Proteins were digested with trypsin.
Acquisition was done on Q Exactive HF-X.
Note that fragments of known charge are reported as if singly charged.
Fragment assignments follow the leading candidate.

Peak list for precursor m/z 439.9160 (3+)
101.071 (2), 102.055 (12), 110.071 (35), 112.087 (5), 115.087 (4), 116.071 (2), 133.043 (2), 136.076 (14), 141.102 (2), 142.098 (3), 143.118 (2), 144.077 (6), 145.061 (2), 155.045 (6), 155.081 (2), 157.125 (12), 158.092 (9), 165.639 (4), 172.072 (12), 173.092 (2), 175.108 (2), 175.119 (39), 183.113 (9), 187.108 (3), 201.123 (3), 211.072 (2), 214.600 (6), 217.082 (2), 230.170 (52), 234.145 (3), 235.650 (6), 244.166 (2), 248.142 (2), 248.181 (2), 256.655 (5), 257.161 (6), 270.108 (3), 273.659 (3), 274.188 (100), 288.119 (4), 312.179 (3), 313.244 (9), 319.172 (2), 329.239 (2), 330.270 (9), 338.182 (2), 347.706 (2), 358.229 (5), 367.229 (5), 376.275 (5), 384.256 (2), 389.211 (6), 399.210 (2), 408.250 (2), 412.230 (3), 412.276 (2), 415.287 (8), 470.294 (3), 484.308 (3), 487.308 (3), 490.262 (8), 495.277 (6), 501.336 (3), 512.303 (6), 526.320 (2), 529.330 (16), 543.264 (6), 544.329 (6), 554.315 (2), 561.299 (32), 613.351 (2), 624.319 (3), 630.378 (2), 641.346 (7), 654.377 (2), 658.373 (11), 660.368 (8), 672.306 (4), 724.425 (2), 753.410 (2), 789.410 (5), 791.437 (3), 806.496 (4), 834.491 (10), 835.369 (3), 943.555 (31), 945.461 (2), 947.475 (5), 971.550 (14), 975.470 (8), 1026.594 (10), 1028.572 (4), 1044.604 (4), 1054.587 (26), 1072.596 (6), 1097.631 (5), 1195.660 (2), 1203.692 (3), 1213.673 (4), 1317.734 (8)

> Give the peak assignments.
  102.055 imm. E
  112.087 imm. R-NH3
  144.077 a2
  155.045 b2-NH3
  158.092 y1-NH3
  172.072 b2
  175.119 y1
  230.170 tag ion
  256.655 b3-NH3^2
  257.161 y2-NH3
  270.108 int ATD-H2O
  274.188 y2
  288.119 int ATD
  389.211 y3
  490.262 y4
  501.336 a3
  512.303 b3-NH3
  526.320 int GK[+229.1629]E-H2O
  529.330 b3
  544.329 int GK[+229.1629]E
  561.299 y5
  630.378 a4
  641.346 b4-NH3
  658.373 b4
  660.368 y6
  789.410 y7
  1203.692 y9
  1317.734 parent

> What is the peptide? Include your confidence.
NGK[+229.1629]EVATDVR
Probability correct: 0.99